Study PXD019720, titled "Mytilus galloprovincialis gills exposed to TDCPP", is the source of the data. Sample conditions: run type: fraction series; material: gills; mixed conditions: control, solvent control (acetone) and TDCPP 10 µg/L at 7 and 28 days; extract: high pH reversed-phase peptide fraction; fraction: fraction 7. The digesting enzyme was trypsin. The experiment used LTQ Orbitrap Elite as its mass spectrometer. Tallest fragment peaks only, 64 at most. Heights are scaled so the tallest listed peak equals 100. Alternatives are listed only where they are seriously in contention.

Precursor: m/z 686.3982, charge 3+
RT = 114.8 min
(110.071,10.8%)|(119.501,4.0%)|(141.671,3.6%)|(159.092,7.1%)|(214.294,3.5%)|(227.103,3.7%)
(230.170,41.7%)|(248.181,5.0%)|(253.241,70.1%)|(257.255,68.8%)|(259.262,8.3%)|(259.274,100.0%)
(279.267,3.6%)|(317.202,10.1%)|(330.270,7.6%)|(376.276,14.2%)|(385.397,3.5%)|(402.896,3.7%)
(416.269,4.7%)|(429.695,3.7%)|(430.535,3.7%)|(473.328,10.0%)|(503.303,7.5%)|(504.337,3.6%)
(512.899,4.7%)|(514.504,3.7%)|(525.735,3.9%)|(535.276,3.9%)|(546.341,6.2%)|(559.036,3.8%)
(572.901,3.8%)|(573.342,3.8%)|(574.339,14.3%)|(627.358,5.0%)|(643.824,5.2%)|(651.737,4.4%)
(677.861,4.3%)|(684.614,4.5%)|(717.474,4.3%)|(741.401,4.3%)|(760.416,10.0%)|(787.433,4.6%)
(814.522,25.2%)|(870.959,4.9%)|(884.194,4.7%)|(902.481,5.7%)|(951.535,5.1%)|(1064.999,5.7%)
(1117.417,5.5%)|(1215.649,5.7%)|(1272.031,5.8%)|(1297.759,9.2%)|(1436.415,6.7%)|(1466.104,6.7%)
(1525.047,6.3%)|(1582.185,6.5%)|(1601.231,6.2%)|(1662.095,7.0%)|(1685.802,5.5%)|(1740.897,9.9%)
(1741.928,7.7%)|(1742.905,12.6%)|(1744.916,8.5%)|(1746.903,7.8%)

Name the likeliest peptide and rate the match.
[TMT6plex]-SVSAWPETRPEIVK[TMT6plex], probability 99%

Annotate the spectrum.
159.092 → immonium W
230.170 → tag ion
317.202 → b1
376.276 → y1
416.269 → b2
503.303 → b3
546.341 → a4
574.339 → b4
717.474 → y4
760.416 → b5
814.522 → y5
1297.759 → y9